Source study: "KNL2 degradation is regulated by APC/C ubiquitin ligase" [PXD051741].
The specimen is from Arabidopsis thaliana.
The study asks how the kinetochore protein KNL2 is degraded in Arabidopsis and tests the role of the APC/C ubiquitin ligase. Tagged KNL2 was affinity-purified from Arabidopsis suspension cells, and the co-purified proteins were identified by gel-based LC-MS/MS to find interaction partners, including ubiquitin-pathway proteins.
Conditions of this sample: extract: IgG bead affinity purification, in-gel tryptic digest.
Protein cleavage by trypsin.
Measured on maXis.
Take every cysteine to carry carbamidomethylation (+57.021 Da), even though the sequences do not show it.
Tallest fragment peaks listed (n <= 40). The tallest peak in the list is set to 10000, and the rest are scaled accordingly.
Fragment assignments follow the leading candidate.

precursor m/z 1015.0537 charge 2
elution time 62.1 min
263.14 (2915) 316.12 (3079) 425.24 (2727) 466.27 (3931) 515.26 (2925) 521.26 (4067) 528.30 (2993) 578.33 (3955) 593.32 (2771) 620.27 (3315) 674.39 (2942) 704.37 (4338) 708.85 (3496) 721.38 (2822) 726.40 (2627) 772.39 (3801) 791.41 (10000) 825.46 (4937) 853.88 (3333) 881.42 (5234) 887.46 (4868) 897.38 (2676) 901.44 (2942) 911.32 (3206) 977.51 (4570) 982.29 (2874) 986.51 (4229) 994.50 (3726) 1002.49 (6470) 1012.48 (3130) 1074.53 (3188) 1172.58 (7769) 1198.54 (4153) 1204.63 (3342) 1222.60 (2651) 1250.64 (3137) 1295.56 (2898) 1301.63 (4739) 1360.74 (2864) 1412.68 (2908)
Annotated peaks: 704.37 = y6+, 726.40 = b7+, 791.41 = y7+, 825.46 = b8+, 977.51 = y9+, 1204.63 = y11+, 1360.74 = y13+
Peptide: DLIDVIGVVQSVSPTMSIR
How sure: good, 90%
Other candidates: nothing close
Modified residues: none
Molecular formula: C88H153N23O29S
Theoretical neutral mass: 2028.0925 Da
Share of listed intensity explained: 21%
Observed mass: 2028.093 Da
Order not shown by the fragments: D1-I6, V9-Q10, S11-V12, P14-R19